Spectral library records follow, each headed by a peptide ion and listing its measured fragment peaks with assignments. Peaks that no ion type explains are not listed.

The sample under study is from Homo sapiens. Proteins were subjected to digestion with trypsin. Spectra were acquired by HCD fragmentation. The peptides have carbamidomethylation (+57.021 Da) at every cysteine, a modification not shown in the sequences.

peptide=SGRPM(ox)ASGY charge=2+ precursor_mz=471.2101
117.07	4	a2
136.08	68	Y immonium
145.06	10	b2
182.08	100	y1
216.10	4	int ASG
239.10	50	y2
245.10	5	int PM(ox)
273.13	24	b5²⁺
273.17	4	a3
301.16	23	b3
308.65	5	b6²⁺
326.14	5	y3
343.16	7	b7-H2O²⁺
352.16	7	b7²⁺
380.68	4	b8²⁺
545.25	22	b5
588.29	31	a6
616.29	24	b6
639.32	16	b7-CH4SO
675.33	23	a7
685.31	4	b7-H2O
696.34	22	b8-CH4SO
703.32	38	b7
732.35	18	a8
760.34	44	b8
Estimated confidence: firm

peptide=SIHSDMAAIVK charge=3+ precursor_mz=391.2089
104.05	57	M immonium
110.07	26	H immonium
129.10	27	y1-H2O
130.09	25	y1-NH3
143.08	5	int AA
147.11	71	y1
157.13	26	int AI-CO
173.13	21	a2
183.11	11	b2-H2O
185.13	30	int AI
185.16	14	int IV-CO
201.12	5	b2
213.16	7	int IV
225.10	8	int HS
228.17	9	y2-H2O
246.18	92	y2
256.17	27	int AAI
270.63	11	b5²⁺
320.17	8	b3-H2O
322.12	8	int HSD-H2O
338.18	28	b3
340.13	42	int HSD
359.27	30	y3
425.21	8	b4
430.30	59	y4
453.21	5	int IHSD
471.17	6	int HSDM
501.34	32	y5
522.23	17	b5-H2O
540.24	100	b5
643.29	9	a6
653.27	6	b6-H2O
671.28	30	b6
742.32	13	b7
Estimated confidence: firm